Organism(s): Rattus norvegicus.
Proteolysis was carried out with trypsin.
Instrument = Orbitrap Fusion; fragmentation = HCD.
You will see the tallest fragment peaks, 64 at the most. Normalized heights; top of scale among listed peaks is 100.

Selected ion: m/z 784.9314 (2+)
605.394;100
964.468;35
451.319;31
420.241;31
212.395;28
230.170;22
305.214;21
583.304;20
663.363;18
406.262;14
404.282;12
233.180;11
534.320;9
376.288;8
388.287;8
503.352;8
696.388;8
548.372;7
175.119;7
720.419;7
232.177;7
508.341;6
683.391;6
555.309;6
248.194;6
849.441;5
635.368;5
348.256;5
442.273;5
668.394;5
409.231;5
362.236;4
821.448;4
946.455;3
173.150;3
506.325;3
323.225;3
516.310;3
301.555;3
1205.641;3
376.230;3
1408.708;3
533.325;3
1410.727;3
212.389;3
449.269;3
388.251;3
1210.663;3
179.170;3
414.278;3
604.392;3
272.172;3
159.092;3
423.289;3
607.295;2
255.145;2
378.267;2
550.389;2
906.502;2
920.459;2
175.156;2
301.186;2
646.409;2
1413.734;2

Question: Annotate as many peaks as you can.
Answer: 451.319 [y1 +K(tmtpro)]; 508.341 [y2 +G]; 605.394 [y3 +P]; 720.419 [y4 +D]; 906.502 [y5 +W]; 406.262 [b1 +(tmtpro)-T]; 534.320 [b2 +Q]; 663.363 [b3 +E]; 849.441 [b4 +W]; 964.468 [b5 +D]; 516.310 [b2-H2O]; 946.455 [b5-H2O]; 378.267 [a1]; 506.325 [a2]; 635.368 [a3]; 821.448 [a4]; 159.092 [imm. W]; 305.214 [whole tag]

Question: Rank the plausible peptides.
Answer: (tmtpro)-TQEWDPGK(tmtpro)
How sure: firm, 99%

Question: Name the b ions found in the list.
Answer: b1, b2, b3, b4 and b5.

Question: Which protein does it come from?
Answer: Teneurin transmembrane protein 1 (Tenm1, A0ABK0LR19), residues 2502 to 2509.